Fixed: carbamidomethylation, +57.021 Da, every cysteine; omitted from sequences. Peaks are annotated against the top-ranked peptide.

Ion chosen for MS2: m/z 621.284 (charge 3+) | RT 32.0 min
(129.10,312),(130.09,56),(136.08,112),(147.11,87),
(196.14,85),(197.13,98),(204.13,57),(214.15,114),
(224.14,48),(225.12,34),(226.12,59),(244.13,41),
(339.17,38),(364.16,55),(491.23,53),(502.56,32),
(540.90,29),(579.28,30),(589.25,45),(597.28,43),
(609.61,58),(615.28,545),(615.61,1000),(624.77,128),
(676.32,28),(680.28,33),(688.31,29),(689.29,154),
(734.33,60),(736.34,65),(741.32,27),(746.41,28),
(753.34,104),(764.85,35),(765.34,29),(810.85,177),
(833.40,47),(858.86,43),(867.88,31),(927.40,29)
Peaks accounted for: 129.10 -> y1-H2O, 130.09 -> y1-NH3, 136.08 -> imm. Y, 147.11 -> y1, 204.13 -> y2, 214.15 -> a2, 224.14 -> b2-H2O, 225.12 -> b2-NH3, 244.13 -> int DK, 339.17 -> b3-H2O, 364.16 -> y3, 502.56 -> y12^3, 540.90 -> y13^3, 589.25 -> y9^2, 615.28 -> precursor-H2O^3, 615.61 -> precursor-NH3^3, 624.77 -> y10^2, 676.32 -> b11-H2O^2, 680.28 -> y11-H2O^2, 689.29 -> y11^2, 753.34 -> y12^2, 810.85 -> y13^2, 927.40 -> y7
Assignment: QLDKEASYYRDECGK
Conf.: firm, 99%
Modified residues: only the fixed ones
Elemental formula: C78H120N22O29S
Calculated mass: 1860.8312 Da
Share of listed intensity explained: 80%
Cleavages seen: 9 of 14
Neutral mass: 1860.830 Da
Order not shown by the fragments: Q1-L2, S7-Y8, Y9-E12

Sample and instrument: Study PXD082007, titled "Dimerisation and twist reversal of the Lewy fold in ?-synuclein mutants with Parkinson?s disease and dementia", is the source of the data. Source organism: Homo sapiens. Recorded for this sample: material: brain; extract: sarkosyl-insoluble fraction; clinical group: Parkinson's disease; method: label-free LC-MS/MS, Q Exactive Plus. The peptides result from digestion with trypsin. Fragmentation: HCD.